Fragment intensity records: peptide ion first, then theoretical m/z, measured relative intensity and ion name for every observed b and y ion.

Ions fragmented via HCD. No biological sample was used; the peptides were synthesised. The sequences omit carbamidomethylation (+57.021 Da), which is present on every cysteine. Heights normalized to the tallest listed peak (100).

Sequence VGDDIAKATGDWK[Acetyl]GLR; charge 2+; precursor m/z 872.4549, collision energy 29
175.119 3 y1
272.124 3 b3
345.224 2 y3
387.151 19 b4
500.235 5 b5
571.272 6 b6
587.322 8 y10++
622.841 5 y11++
679.383 7 y12++
699.367 6 b7
701.409 18 y5
736.896 7 y13++
770.404 7 b8
822.921 3 y15++
871.452 2 b9
873.458 100 y7
974.505 23 y8
1043.500 3 b11
1045.542 42 y9
1173.637 18 y10
1244.675 16 y11

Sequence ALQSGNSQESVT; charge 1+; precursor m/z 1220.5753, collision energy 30
185.128 35 b2
313.187 81 b3
400.219 46 b4
435.209 6 y4
457.241 22 b5
563.267 14 y5
571.283 71 b6
658.315 100 b7
786.374 46 b8
821.364 7 y8
908.396 10 y9
915.417 64 b9
1002.449 26 b10
1036.454 10 y10
1101.517 16 b11

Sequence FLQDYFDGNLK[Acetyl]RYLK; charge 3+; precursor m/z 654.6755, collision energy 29
147.113 11 y1
260.197 6 y2
261.160 29 b2
389.218 4 b3
504.245 3 b4
517.311 20 y8++
574.825 20 y9++
579.361 7 y4
648.359 25 y10++
729.891 37 y11++
749.467 7 y5
787.404 59 y12++
851.433 100 y13++
907.975 18 y14++
908.457 24 b14++
1033.615 16 y8
1148.642 11 y9
1295.711 6 y10

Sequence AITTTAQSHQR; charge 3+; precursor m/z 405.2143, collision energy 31
175.119 27 y1
185.128 53 b2
220.622 4 y3++
264.138 5 y4++
286.176 5 b3
303.178 36 y2
328.167 14 y5++
363.686 36 y6++
414.210 94 y7++
440.236 39 y3
456.233 8 b9++
464.733 49 y8++
488.271 5 b5
515.257 62 y9++
527.268 100 y4
571.799 2 y10++
655.327 85 y5
726.364 88 y6
827.412 95 y7
911.458 2 b9
928.460 6 y8

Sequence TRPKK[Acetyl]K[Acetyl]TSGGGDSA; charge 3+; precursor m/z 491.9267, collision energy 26
177.087 16 y2
258.156 9 b2
412.261 2 b6++
462.785 1 b7++
506.301 3 b8++
534.812 4 b9++
563.322 11 b10++
591.833 18 b11++
649.347 100 b12++
653.409 1 b5
692.863 30 b13++
823.515 1 b6

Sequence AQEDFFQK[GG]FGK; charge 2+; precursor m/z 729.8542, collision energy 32
147.113 15 y1
200.103 100 b2
204.134 41 y2
329.146 15 b3
351.203 51 y3
444.173 11 b4
508.272 2 y7++
591.241 7 b5
593.341 66 y4
630.306 4 y9++
721.399 37 y5
738.309 5 b6
868.468 68 y6
1015.536 45 y7
1130.563 59 y8
1259.605 87 y9

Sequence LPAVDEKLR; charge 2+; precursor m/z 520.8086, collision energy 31
175.119 4 y1
211.144 6 b2
282.181 4 b3
288.203 1 y2
380.222 3 y6++
381.250 1 b4
415.740 4 y7++
416.298 2 y3
464.267 100 y8++
496.277 1 b5
545.341 5 y4
660.367 12 y5
759.436 11 y6
830.473 22 y7
927.526 7 y8

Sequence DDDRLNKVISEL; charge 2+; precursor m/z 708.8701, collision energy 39
132.102 14 y1
231.061 12 b2
261.145 6 y2
346.088 3 b3
348.177 9 y3
429.209 10 b7++
478.743 41 b8++
502.189 24 b4
535.285 7 b9++
578.801 2 b10++
593.843 2 y10++
615.273 14 b5
729.316 61 b6
857.411 100 b7
956.480 36 b8
1069.564 10 b9
1156.596 2 b10
1285.638 2 b11

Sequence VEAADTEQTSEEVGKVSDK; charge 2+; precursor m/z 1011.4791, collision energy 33
147.113 20 y1
229.118 100 b2
262.140 22 y2
300.155 93 b3
349.172 84 y3
371.193 21 b4
448.240 52 y4
486.219 26 b5
576.335 20 y5
587.267 17 b6
633.357 94 y6
716.310 11 b7
718.349 4 y13++
732.425 40 y7
768.873 25 y14++
826.386 24 y15++
844.368 13 b8
861.468 29 y8
861.905 22 y16++
897.424 47 y17++
945.416 11 b9
961.945 12 y18++
990.510 22 y9
1032.448 5 b10
1077.542 84 y10
1178.590 84 y11
1306.649 45 y12
1435.691 29 y13
1536.739 21 y14
1651.766 13 y15

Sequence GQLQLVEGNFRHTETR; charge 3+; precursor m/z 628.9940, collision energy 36
175.119 29 y1
186.087 84 b2
276.167 58 y2
299.171 22 b3
427.230 3 b4
506.257 7 y4
559.279 45 y9++
623.800 46 y10++
643.316 15 y5
673.334 87 y11++
729.876 100 y12++
793.905 82 y13++
850.447 71 y14++